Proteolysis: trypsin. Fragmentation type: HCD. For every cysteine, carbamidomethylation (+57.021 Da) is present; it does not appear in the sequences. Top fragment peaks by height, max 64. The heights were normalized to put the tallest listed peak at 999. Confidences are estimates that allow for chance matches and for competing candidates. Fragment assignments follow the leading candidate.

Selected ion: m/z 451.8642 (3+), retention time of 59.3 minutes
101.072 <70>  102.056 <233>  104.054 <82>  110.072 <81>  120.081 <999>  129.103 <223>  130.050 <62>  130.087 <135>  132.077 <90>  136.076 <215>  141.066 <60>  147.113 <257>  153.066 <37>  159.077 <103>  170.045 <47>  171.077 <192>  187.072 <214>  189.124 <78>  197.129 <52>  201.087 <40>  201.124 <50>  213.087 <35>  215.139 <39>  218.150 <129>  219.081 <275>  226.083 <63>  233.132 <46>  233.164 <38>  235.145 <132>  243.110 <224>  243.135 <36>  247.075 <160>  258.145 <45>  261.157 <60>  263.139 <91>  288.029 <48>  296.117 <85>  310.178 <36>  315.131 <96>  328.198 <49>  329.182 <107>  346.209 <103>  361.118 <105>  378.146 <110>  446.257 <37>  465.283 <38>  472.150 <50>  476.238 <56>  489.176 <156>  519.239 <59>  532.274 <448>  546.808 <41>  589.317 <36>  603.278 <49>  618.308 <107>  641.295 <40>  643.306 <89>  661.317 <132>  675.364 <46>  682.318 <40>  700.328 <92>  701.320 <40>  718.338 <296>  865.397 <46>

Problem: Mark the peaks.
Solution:
mz,ion
147.113,y1 +K
218.150,y2 +A
346.209,y3 +Q
532.274,y5 +GE
661.317,y6 +E
718.338,y7 +G
247.075,b2 +DM
361.118,b3 +N
489.176,b4 +Q
129.103,y1-H2O
130.087,y1-NH3
201.124,y2-NH3
328.198,y3-H2O
329.182,y3-NH3
643.306,y6-H2O
700.328,y7-H2O
472.150,b4-NH3
219.081,a2
159.077,internal-GE-CO
187.072,internal-GE
243.110,internal-NQ
315.131,internal-GEQ
101.072,Q immonium
102.056,E immonium
104.054,M immonium
120.081,F immonium

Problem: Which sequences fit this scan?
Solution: DMNQFGEGEQAK (prob. 0.99)

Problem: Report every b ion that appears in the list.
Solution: b2, b3 and b4.

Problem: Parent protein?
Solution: Vigilin (HDLBP, Q00341), residues 91 to 102.